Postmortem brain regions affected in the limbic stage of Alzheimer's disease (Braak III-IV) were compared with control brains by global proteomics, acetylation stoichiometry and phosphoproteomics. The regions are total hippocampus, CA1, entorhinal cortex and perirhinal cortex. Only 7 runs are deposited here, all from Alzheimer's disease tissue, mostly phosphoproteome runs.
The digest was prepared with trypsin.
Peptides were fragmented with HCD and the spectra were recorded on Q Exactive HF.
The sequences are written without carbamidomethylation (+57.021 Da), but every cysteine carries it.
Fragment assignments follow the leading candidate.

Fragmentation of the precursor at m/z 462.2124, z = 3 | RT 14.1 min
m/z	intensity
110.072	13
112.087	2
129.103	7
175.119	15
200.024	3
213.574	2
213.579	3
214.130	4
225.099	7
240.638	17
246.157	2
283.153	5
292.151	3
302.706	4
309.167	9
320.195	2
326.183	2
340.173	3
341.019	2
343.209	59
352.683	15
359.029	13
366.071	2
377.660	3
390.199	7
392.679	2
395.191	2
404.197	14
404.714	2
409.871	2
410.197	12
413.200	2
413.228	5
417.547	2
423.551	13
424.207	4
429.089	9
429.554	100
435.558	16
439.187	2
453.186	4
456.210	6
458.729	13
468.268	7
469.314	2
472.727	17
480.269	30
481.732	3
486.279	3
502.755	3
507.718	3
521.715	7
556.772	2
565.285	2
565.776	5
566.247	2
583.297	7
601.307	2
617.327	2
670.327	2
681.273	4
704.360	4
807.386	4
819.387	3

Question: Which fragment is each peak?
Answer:
y1	175.119
y2	246.157
y3	343.209
y4	480.269
y4^2	240.638
y5	617.327
y5^2	309.167
y6	704.360
y6^2	352.683
y7	819.387
y7^2	410.197
y9^2	502.755
b2	214.130
b5	566.247
b6	681.273
b8^2	453.186
b9^2	521.715
y3-17	326.183
y11-98^2	565.776
b3-98	283.153
b4-98	340.173
b5-98	468.268
b6-98	583.297
b6-98^2	292.151
b7-98	670.327
b8-98	807.386
b8-98^2	404.197
b9-98^2	472.727
b11-98^2	556.772
precursor-98^3	429.554
precursor-18^3	456.210
internal SH	225.099
Imm-H	110.072
Imm-R-17	112.087

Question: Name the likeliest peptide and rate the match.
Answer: RGS(+79.97)GKDSHHPAR, 99%

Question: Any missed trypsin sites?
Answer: 2 in total, after R1 and K5.

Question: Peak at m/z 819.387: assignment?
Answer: m/z: 819.387 | Ion: y7 | Description: the last 7 residues (DSHHPAR), charge 1+

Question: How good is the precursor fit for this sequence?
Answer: The calculated m/z equals 462.2125; accordingly, the error equals -0.2 ppm.

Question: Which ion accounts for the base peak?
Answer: m/z 429.554, ion precursor-98^3, the whole peptide after loss of phosphoric acid.